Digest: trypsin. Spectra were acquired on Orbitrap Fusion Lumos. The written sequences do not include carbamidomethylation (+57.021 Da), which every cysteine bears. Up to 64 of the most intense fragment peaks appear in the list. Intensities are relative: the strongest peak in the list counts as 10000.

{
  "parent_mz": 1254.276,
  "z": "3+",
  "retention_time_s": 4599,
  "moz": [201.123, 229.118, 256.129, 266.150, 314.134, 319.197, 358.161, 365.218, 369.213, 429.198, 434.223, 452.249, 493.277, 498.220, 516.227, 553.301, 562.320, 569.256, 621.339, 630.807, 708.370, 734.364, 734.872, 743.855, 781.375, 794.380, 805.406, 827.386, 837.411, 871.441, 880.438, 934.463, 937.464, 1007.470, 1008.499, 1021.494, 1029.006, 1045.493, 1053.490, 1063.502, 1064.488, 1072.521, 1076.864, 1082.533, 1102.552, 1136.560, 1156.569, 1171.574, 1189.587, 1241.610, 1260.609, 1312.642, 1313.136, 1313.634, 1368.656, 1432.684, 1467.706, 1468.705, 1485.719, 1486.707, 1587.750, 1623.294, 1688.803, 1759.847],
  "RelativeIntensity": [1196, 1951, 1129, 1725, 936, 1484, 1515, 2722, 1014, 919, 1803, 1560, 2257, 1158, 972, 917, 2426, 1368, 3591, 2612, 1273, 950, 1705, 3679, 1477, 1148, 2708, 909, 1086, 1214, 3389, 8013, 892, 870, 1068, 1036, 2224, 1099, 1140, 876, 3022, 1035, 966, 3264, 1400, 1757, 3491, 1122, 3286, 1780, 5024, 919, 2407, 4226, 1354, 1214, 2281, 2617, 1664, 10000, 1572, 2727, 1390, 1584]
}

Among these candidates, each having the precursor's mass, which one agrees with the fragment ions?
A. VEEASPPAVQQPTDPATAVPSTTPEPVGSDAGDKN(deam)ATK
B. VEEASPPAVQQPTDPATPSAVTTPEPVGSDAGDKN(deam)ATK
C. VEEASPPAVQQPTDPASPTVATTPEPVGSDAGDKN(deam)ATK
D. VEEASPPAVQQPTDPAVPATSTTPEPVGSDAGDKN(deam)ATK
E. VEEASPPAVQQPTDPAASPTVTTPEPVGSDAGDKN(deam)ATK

VEEASPPAVQQPTDPASPTVATTPEPVGSDAGDKN(deam)ATK, option C.

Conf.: confident, 98%
Marked peaks: 1486.707 (y_15), 1260.609 (y_13), 1313.634 (y_27^2+i), 743.855 (y_15^2), 621.339 (PPAVQQ internal), 1156.569 (y_24^2), 880.438 (b_9), 1064.488 (y_11), 1623.294 (y_33^2), 365.218 (PPAV internal), 805.406 (y_8), 1468.705 (y_15-18), 630.807 (y_13^2), 562.320 (y_5), 1313.136 (y_27^2), 493.277 (PPAVQ internal), 1029.006 (y_21^2), 229.118 (b_2), 434.223 (y_4), 1136.560 (b_11), 266.150 (PPA internal), 1759.847 (y_18), 1587.750 (y_16), 358.161 (b_3), 319.197 (y_3), 781.375 (b_8), 1688.803 (y_17), 569.256 (PTDPAS internal), 1368.656 (y_28-17^2), 201.123 (a_2), 498.220 (b_5-18), 794.380 (y_16^2), 256.129 (ASP internal), 1008.499 (b_10), 1072.521 (y_22^2), 369.213 (PTVA internal), 516.227 (b_5), 734.364 (y_7), 314.134 (PTD internal), 429.198 (b_4), 553.301 (PASPTV internal), 1007.470 (y_10)